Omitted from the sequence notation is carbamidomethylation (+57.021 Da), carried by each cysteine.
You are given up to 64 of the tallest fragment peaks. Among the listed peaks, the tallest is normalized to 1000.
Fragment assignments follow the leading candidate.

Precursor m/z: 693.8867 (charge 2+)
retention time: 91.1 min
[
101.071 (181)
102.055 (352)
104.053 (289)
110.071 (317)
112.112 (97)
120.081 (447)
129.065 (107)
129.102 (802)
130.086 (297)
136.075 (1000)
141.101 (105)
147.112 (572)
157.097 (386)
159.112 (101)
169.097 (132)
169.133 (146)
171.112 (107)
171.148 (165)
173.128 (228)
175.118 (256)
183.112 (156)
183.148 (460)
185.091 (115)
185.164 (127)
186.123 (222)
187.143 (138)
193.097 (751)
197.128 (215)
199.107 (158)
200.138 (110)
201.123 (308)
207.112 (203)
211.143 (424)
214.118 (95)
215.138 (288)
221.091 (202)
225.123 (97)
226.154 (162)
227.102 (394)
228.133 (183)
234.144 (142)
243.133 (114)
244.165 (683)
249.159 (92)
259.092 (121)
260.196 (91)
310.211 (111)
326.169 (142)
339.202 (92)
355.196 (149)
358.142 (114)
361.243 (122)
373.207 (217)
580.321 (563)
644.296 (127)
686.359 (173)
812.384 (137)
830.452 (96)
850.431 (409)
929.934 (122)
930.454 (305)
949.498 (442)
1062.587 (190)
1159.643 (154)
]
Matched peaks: 147.112: y1, 260.196: y2, 361.243: y3, 850.431: y7, 949.498: y8, 1062.587: y9, 1159.643: y10, 580.321: y10^2, 157.097: b2, 228.133: b3, 130.086: y1-NH3, 129.102: a2, 200.138: a3, 310.211: internal PLV, 339.202: internal GAPL, 102.055: imm. E
Candidate: VGAPLVCSEITLK
Reliability: near certain
Close rivals: none close
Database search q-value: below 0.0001
Protein: long-chain-fatty-acid--CoA ligase (ACSL3, A0A671XZQ8)
Location: 518-530
Species: Sparus aurata
Neutral mass: 1385.759 Da

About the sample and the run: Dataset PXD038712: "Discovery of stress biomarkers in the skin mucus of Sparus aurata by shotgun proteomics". The sample under study is from Sparus aurata. Sample conditions: material: skin mucus; treatment: hypoxia. Digestion protease: trypsin. Data were collected on Q Exactive.